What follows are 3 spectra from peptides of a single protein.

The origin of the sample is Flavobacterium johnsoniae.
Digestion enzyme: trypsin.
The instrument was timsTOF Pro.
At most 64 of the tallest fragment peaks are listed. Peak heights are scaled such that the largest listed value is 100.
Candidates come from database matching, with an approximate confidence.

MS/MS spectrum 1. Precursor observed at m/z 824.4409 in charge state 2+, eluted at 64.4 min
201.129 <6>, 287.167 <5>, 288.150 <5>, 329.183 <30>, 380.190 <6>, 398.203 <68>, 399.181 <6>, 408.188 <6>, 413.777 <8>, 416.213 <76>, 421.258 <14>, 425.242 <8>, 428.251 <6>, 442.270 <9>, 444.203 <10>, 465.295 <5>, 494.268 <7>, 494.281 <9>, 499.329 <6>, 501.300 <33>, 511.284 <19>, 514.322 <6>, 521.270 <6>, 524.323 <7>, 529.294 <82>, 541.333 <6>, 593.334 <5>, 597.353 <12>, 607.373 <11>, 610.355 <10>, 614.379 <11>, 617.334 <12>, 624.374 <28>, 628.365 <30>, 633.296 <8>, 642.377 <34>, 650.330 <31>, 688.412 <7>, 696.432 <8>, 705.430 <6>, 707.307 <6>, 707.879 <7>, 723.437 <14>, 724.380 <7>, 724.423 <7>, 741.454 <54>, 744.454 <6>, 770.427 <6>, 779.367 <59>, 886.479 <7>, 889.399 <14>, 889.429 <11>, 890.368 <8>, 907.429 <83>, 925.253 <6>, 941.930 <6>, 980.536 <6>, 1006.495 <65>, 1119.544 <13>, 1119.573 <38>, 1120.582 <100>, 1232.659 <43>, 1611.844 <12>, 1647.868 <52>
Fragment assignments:
907.429,y7
529.294,b5
416.213,b4
398.203,b4-H2O
1006.495,y8
779.367,y6
741.454,b7
1647.868,precursor
1232.659,y10
1119.573,y9
642.377,b6
501.300,a5
650.330,y5
329.183,int. SQI
624.374,b6-H2O
511.284,b5-H2O
421.258,y3
723.437,b7-H2O
889.429,y7-H2O
633.296,y5-NH3
724.423,b7-NH3
724.380,y12^2+
399.181,b4-NH3
980.536,b9-H2O
288.150,b3
Peptide call: LSSQILVQENDFVR
Assignment confidence: very strong

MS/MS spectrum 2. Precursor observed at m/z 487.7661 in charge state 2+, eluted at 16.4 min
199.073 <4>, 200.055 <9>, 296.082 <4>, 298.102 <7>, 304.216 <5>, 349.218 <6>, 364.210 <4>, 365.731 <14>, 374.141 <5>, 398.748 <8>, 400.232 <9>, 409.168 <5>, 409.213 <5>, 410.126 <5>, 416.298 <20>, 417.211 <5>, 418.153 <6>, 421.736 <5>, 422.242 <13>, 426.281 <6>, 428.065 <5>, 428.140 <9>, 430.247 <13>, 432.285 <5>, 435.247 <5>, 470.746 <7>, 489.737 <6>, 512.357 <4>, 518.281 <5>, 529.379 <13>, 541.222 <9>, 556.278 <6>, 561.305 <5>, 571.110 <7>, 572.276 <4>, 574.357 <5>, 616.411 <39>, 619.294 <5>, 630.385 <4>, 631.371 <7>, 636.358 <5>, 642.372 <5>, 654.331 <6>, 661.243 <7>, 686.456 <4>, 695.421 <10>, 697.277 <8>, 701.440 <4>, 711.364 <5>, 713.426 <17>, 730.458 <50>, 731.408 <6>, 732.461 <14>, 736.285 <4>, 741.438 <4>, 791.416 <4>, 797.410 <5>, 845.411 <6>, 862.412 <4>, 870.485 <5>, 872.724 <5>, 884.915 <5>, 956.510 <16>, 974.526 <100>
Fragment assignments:
974.526,precursor
730.458,y6
616.411,y5
416.298,y3
713.426,y6-NH3
365.731,y6^2+
529.379,y4
430.247,y7^2+
541.222,b5-H2O
428.140,b4-H2O
421.736,y7-NH3^2+
512.357,y4-NH3
Peptide call: DENSLLKR
Assignment confidence: very strong

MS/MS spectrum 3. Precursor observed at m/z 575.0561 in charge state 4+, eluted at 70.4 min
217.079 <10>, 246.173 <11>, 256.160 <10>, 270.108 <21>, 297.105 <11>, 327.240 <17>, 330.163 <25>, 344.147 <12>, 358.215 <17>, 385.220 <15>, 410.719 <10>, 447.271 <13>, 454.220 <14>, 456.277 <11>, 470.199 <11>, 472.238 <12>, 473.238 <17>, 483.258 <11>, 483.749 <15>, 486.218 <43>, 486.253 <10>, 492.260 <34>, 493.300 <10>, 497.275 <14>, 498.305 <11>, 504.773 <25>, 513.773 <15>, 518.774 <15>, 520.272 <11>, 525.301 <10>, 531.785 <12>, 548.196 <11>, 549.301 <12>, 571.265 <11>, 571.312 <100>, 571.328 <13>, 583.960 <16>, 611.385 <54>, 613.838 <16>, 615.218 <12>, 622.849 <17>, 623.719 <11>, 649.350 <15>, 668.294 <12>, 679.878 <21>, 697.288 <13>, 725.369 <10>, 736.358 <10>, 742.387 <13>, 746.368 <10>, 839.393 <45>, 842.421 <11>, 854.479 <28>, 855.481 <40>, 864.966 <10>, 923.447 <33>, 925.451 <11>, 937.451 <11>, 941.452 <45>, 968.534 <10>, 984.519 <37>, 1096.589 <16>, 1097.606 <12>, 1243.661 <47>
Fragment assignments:
571.312,b5
611.385,y5
1243.661,y10
941.452,b9
486.218,int. LEDQ
492.260,y8^2+
923.447,b9-H2O
854.479,y7
330.163,int. DTL
270.108,int. DPG
327.240,b3
1096.589,y9
385.220,y3
483.749,y8-NH3^2+
649.350,b12-NH3^2+
518.774,b10-H2O^2+
344.147,int. VED
472.238,int. KVED
483.258,y8-H2O^2+
498.305,y4
456.277,b4
725.369,b7
Peptide call: VKVEDPGDTLFLEDQLIHTK
Assignment confidence: very strong

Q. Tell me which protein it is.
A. DNA-directed RNA polymerase subunit beta' (rpoC, A5FIJ4).

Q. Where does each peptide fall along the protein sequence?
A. LSSQILVQENDFVR (1198-1211), VKVEDPGDTLFLEDQLIHTK (1270-1289), DENSLLKR (1326-1333).

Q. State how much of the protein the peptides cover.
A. Coverage by residue: 42 of 1436 (3%).